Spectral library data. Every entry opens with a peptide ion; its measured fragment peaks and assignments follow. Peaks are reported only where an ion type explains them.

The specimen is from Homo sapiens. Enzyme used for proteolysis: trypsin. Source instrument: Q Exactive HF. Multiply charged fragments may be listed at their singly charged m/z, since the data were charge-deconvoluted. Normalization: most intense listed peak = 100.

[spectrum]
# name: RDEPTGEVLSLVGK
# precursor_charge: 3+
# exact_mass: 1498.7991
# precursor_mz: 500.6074
|Peak m/z|INTENSITY|Annotation|
|:-:|:-:|:-:|
|147.1125|26.4|y1|
|173.1287|12.0|int. LS-28|
|185.1649|12.2|int. VL-28|
|186.1234|12.0|y2-18|
|187.0710|17.5|int. GE|
|201.1229|24.6|int. LS|
|204.1342|60.9|y2|
|213.1594|11.5|int. VL|
|272.1347|12.9|b2|
|291.1364|14.8|b5-18^2|
|296.1965|11.6|int. LSL-18|
|303.2021|24.5|y3|
|314.2078|9.3|int. LSL|
|401.1752|60.2|b3|
|503.3218|45.1|y5|
|599.2773|19.7|b5|
|616.4005|43.3|y6|
|656.2966|26.8|b6|
|715.4748|13.1|y7|
|757.3410|16.7|a7|
|767.3296|13.7|b7-18|
|785.3389|100.0|b7|
|884.4089|14.0|b8|
Match probability: 0.99